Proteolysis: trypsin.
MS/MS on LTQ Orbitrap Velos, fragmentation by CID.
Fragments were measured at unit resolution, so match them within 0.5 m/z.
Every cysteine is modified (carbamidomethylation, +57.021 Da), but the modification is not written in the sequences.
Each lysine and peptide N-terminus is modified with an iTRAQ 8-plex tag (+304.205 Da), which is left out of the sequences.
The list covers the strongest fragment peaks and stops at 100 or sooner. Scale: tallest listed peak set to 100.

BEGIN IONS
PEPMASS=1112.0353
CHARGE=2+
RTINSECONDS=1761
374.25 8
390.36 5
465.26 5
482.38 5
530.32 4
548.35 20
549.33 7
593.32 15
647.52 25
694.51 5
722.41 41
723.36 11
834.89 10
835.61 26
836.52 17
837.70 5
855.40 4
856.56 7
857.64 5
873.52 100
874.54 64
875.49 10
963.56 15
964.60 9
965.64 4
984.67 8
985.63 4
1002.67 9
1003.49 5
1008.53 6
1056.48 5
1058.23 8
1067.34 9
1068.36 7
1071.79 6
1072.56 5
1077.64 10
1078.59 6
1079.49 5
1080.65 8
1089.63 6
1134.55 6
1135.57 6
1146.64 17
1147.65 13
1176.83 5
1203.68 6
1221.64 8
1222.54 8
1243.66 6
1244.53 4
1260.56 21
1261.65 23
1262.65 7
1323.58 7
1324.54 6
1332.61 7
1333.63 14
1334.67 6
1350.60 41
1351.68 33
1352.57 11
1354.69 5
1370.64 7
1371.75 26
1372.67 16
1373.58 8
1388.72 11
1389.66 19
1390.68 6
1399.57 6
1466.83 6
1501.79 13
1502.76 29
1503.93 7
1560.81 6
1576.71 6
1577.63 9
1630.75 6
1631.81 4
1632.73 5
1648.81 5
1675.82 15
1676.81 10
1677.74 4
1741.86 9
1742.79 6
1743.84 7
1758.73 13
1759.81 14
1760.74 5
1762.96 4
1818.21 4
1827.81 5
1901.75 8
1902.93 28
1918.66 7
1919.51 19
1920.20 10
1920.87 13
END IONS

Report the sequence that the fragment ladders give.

A neutral mass of 2222.056 Da follows from the precursor at m/z 1112.0353 with charge 2+.

y series from the C-terminal end, starting value H2O + H+ (19.018):
y(n) 390.36: +371.34 = a gap, left open
y(n) 548.35: +157.99 = a gap (could be A + S, or G + T, in either order)
y(n) 647.52: +99.17 = V
y(n) 873.52: +226.00 = a gap (could be E + P, or L/I + L/I, in either order)
y(n) 1002.67: +129.15 = E
y(n) 1089.63: +86.96 = S
y(n) 1146.64: +57.01 = G
y(n) 1260.56: +113.92 = N
y(n) 1388.72: +128.16 = Q
y(n) 1501.79: +113.07 = L/I
y(n) 1630.75: +128.96 = E
Step from the last y ion to MH+: 592.31 = a gap (could be C(+57.02) + Q, after taking off the terminal +304.21, in either order)

b-ion series, N-terminus onward, starting at 1.007 (a proton):
b1 465.26: +464.25 = C(+57.02) with the terminal +304.21
b2 593.32: +128.06 = Q
b3 722.41: +129.09 = E
b4 835.61: +113.20 = L/I
b5 963.56: +127.95 = Q
b6 1077.64: +114.08 = N
b7 1134.55: +56.91 = G
b8 1221.64: +87.09 = S
b9 1350.60: +128.96 = E
b11 1576.71: +226.11 = a gap (could be E + P, or L/I + L/I, in either order)
b12 1675.82: +99.11 = V
b13 1762.96: +87.14 = S
b15 1920.87: +157.91 = a gap (could be A + S, or G + T, in either order)
The last b ion falls 284.18 short of MH+ minus water, which corresponds to a gap (could be F + H, or H + M(+15.99), or Q + R, in either order)

Between the cleavages of b 1762.96 and y 390.36, by the precursor mass: 70.75 = A
Between the cleavages of b 1920.87 and y 390.36, by the precursor mass: 87.16 = S

Combined: CQELQNGSE{226.11}VSAS{284.18}. These steps give only the mass of each gap. Leu and Ile weigh the same, so both are written L.

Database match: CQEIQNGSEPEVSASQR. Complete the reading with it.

226.11: PE, 226.095 by calculation
284.18: QR, 284.160 by calculation
Peptide mass: 2222.054 Da (calculated).

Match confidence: near certain
Matched peaks: y3 (390.36), b1 (465.26), y5-H2O (530.32), y5 (548.35), y5 iso1 (549.33), b2 (593.32), y6 (647.52), a3 (694.51), b3 (722.41), b3 iso1 (723.36), b4 (835.61), b4 iso1 (836.52), y8-H2O (855.40), y8-NH3 (856.56), y8 (873.52), y8 iso1 (874.54), b5 (963.56), b5 iso1 (964.60), y9-H2O (984.67), y9-H2O iso1 (985.63), y9 (1002.67), y9 iso1 (1003.49), b6 (1077.64), b6 iso1 (1078.59), y10 (1089.63), b7 (1134.55), y11 (1146.64), y11 iso1 (1147.65), b8-H2O (1203.68), b8 (1221.64), y12-NH3 (1243.66), y12-NH3 iso1 (1244.53), y12 (1260.56), b9-H2O (1332.61), b9-NH3 (1333.63), b9-NH3 iso1 (1334.67), b9 (1350.60), b9 iso1 (1351.68), y13-H2O (1370.64), y13-NH3 (1371.75), y13-NH3 iso1 (1372.67), y13 (1388.72), y14 (1501.79), b11 (1576.71), y15 (1630.75), y15 iso1 (1631.81), b12 (1675.82), b12 iso1 (1676.81), y16-NH3 (1741.86), y16-NH3 iso1 (1742.79), b13 (1762.96), b15-H2O (1902.93), b15 (1920.87)